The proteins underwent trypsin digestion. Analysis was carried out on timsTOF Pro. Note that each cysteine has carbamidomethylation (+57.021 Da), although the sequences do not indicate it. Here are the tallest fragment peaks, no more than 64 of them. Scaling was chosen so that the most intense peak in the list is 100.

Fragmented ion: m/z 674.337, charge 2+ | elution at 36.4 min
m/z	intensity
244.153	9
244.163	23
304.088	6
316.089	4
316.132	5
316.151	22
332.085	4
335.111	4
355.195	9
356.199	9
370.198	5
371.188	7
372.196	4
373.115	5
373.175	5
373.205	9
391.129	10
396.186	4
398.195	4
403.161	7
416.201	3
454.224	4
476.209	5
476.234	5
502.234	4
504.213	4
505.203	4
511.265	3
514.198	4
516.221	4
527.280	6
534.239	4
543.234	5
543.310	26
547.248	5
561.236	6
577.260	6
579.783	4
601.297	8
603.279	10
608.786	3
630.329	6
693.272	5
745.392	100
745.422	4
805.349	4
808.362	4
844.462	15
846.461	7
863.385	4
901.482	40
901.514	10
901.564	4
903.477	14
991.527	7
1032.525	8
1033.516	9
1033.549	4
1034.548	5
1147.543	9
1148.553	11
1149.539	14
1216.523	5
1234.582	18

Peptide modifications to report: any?
Yep: deamidation on Q11.

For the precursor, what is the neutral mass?
It comes to 1346.659 Da, via (m/z − 1.00728) × 2.

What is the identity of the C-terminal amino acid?
Lysine, symbol K.

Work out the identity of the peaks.
y7 = 745.39, y9 = 901.48, y5 = 543.31, y2 = 244.16, b3 = 316.15, y12 = 1234.58, y8 = 844.46, y11 isotope = 1148.55, int SDMG = 391.13, b6 = 603.28, y3 = 373.21, y11 = 1147.54, y3-H2O = 355.20, y10 = 1032.53, int DMGV = 403.16, b5 = 504.21, b8 = 805.35, y12-H2O(2+) = 608.79

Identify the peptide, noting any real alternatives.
{"LSDMGVAMGLQ(+0.98)PK": "firm, 98%"}

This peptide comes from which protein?
Nonspecific lipid-transfer protein (CCNA_02337, A0A0H3CBU0), residues 81 to 93.

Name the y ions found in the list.
y2, y3, y5, y7, y8, y9, y10, y11 and y12.

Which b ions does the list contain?
b3, b5, b6 and b8.

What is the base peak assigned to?
The signal at m/z 745.392 is annotated y7: the last 7 residues (AMGLQPK), charge 1+.